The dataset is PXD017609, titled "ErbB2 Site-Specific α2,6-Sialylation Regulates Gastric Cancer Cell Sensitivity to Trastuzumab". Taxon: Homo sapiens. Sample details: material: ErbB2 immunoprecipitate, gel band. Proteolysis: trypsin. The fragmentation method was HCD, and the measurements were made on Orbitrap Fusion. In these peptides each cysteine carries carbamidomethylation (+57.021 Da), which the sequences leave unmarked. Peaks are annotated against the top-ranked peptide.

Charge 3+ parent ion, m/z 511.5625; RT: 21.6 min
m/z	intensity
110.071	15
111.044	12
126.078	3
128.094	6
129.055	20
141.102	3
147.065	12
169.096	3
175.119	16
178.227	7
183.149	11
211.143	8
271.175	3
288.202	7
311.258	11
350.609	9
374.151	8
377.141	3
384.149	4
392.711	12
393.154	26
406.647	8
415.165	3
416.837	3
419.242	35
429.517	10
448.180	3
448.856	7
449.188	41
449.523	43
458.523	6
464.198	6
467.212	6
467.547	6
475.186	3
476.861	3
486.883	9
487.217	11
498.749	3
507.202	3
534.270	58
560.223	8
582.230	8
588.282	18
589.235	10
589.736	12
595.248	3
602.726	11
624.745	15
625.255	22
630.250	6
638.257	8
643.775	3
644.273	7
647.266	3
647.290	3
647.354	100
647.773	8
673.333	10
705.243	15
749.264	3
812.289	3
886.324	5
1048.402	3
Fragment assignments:
647.354 y5
534.270 y4
419.242 y3
175.119 y1
110.071 imm(H)
392.711 y6++
183.149 a2
211.143 b2
288.202 y2
886.324 b8
749.264 b7
271.175 y2-NH3
Hits:
  LPASPETHLDMLR with an iron(III) ion in place of three protons (+52.911 Da) (unlocalised) [0.90]
Source protein: Receptor tyrosine-protein kinase erbB-2 (ERBB2, P04626) | Position in protein: 35-47 | Organism: Homo sapiens | Observed mass: 1531.666 Da